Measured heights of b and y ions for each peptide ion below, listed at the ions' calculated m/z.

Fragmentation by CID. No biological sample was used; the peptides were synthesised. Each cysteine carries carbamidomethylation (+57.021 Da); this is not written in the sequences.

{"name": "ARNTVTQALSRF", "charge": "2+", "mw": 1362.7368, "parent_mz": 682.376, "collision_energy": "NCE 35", "m_z": [228.146,322.187,342.188,409.219,421.728,522.303,542.305,593.341,599.836,643.352,646.857,721.399,771.411,822.447,842.448,921.515,955.532,1022.563,1042.564,1136.606], "intensity": [11,5,5,16,5,16,21,26,100,16,11,16,21,68,32,26,42,21,16,53], "assignment": ["b2","y2","b3","y3","b8²⁺","y4","b5","y5","b11²⁺","b6","y11²⁺","y6","b7","y7","b8","y8","b9","y9","b10","y10"]}

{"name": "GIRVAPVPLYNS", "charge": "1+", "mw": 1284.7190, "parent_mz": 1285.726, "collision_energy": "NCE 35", "m_z": [426.282,497.319,593.293,594.372,692.361,693.441,789.414,790.493,860.451,903.577,1066.641,1115.621,1180.684,1228.705], "intensity": [16,12,100,100,5,28,30,37,14,14,12,7,37,5], "assignment": ["b4","b5","y5","b6","y6","b7","y7","b8","y8","b9","b10","y10","b11","y11"]}

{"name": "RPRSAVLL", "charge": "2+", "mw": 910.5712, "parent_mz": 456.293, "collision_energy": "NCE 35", "m_z": [132.102,245.186,249.151,254.161,284.669,334.204,390.746,410.262,658.425,667.400,755.477,780.484], "intensity": [2,15,6,23,8,29,100,3,23,9,26,5], "assignment": ["y1","y2","b4²⁺","b2","b5²⁺","b6²⁺","b7²⁺","b3","y6","b6","y7","b7"]}

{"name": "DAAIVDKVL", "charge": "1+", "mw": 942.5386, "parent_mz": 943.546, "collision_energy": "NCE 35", "m_z": [359.265,371.193,470.261,474.292,573.361,585.288,686.445,713.383,757.482,812.451,828.519], "intensity": [3,12,12,5,5,9,3,15,2,100,6], "assignment": ["y3","b4","b5","y4","y5","b6","y6","b7","y7","b8","y8"]}